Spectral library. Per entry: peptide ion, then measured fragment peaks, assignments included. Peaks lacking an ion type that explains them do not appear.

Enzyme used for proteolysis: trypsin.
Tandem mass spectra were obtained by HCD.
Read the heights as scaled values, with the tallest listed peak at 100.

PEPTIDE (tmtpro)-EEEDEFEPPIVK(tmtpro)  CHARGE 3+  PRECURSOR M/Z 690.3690
102.054	6	immonium E
120.080	21	immonium F
183.148	14	int. PI-CO
195.111	2	int. PP
211.143	9	int. PI
227.101	2	int. EP
245.075	3	int. ED
277.116	4	int. EF
305.212	6	cleaved tag
308.195	6	int. PPI
310.210	2	int. PIV
380.764	15	y(4)++
407.262	5	int. PPIV
429.290	100	y(5)++
434.254	8	b(1)
451.317	40	y(1)
550.385	37	y(2)
563.295	6	b(2)
663.468	10	y(3)
692.338	9	b(3)
760.520	24	y(4)
789.354	3	b(4)-H2O
807.364	18	b(4)
857.572	18	y(5)
908.410	4	a(5)
936.405	35	b(5)
968.604	2	y(6)-H2O
1055.480	4	a(6)
1083.474	14	b(6)
1184.520	7	a(7)
1212.514	35	b(7)
Conf.: confident, 99%

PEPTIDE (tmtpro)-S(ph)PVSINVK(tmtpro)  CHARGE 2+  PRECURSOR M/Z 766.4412
305.214	7	cleaved tag
451.319	19	y(1)
472.212	2	b(1)
550.387	6	y(2)
570.356	5	b(3)-H3PO4
640.338	2	a(3)
657.388	4	b(4)-H3PO4
664.430	13	y(3)
668.332	3	b(3)
717.451	100	prec-H3PO4++
737.353	2	b(4)-H2O
770.471	4	b(5)-H3PO4
777.513	6	y(4)
864.545	12	y(5)
884.514	5	b(6)-H3PO4
963.613	1	y(6)
983.582	6	b(7)-H3PO4
1042.655	1	y(7)-H2O
1060.666	21	y(7)
Conf.: confident, 99%

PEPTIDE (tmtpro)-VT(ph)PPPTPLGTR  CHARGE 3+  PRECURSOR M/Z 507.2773
175.118	9	y(1)
195.111	6	int. PP
268.164	6	int. PLG
272.164	10	y(5)++
305.212	17	cleaved tag
333.185	7	y(3)
371.214	5	y(7)++
376.285	12	a(1)
404.280	21	b(1)
410.735	7	y(8)-H2O++
419.740	19	y(8)++
446.269	7	y(4)
459.260	5	y(9)-H2O++
487.317	100	b(2)-H3PO4
526.294	6	y(5)-NH3
543.322	68	y(5)
584.369	19	b(3)-H3PO4
585.293	7	b(2)
644.368	13	y(6)
654.353	6	a(3)
723.410	37	y(7)-H2O
741.420	84	y(7)
820.461	10	y(8)-H2O
838.472	28	y(8)
Conf.: confident, 99%